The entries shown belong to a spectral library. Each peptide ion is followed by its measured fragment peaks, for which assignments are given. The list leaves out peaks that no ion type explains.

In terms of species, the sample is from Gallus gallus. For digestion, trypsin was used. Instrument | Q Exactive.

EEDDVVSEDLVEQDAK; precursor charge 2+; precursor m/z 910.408
147.113(66) (y1)
218.150(125) (y2)
229.118(104) (DL internal)
241.082(284) (b2-H2O)
259.092(152) (b2)
330.130(157) (DDV internal)
333.173(124) (y3)
356.109(288) (b3-H2O)
360.106(100) (EDD internal)
431.180(86) (VSED internal)
445.193(109) (SEDL internal)
459.174(97) (EDDV internal)
461.235(220) (y4)
471.137(654) (b4-H2O)
489.147(266) (b4)
560.220(183) (a5)
570.208(172) (b5-H2O)
572.267(87) (y5-H2O)
588.215(213) (b5)
590.279(412) (y5)
689.347(199) (y6)
802.432(174) (y7)
917.458(211) (y8)
1046.500(180) (y9)
1133.532(999) (y10)
1214.585(62) (y11-H2O)
1232.601(736) (y11)
1331.669(79) (y12)
1561.720(66) (y14)
Estimated confidence: near certain

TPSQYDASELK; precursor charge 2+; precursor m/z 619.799
102.054(168) (Imm-E)
129.101(650) (y1-H2O)
130.086(384) (y1-NH3)
136.077(213) (Imm-Y)
147.112(707) (y1)
171.113(785) (a2)
199.107(646) (b2)
216.097(231) (SQ internal)
260.197(532) (y2)
268.129(100) (b3-H2O)
295.140(138) (PSQ-H2O internal)
313.151(134) (PSQ internal)
414.198(112) (b4)
547.300(394) (y5)
560.764(121) (y10-NH3++)
569.275(824) (y10++)
591.241(99) (PSQYD internal)
610.792(127) (precursor-H2O++)
662.338(370) (y6)
825.399(800) (y7)
936.433(267) (y8-NH3)
953.457(282) (y8)
961.387(95) (b9-H2O)
1022.481(122) (y9-H2O)
1040.490(999) (y9)
1137.532(97) (y10)
Estimated confidence: near certain